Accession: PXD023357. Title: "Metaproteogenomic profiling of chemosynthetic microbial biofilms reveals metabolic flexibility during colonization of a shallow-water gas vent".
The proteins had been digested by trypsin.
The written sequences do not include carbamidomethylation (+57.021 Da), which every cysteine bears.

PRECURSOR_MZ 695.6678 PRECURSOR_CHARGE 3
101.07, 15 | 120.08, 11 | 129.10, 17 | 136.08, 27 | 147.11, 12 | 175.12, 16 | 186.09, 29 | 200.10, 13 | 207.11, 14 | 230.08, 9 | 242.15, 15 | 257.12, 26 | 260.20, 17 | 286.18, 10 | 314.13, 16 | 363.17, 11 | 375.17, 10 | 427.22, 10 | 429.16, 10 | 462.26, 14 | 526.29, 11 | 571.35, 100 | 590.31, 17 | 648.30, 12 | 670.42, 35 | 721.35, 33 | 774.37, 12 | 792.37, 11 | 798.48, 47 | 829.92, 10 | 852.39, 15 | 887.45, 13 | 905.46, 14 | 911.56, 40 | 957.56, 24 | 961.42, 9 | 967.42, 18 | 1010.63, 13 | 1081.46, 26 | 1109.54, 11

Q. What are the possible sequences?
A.
1) EYKLEELVNDMMQSDLK | 0.99

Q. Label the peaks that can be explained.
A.
101.07 → imm Q
129.10 → y1-H2O
136.08 → imm Y
147.11 → y1
260.20 → y2
462.26 → y4
590.31 → y5
721.35 → y6
774.37 → b6-H2O
792.37 → b6
852.39 → y7
887.45 → b7-H2O
905.46 → b7
961.42 → b16-NH3²⁺
967.42 → y8
1081.46 → y9

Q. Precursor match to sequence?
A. Theoretical m/z 695.6675; mass error +0.5 ppm.

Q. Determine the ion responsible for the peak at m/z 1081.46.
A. The m/z 1081.46 peak is y9, meaning the last 9 residues (NDMMQSDLK), charge 1+.

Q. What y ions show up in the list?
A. y1, y2, y4, y5, y6, y7, y8 and y9.

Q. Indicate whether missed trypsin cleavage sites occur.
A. 1 (after K3).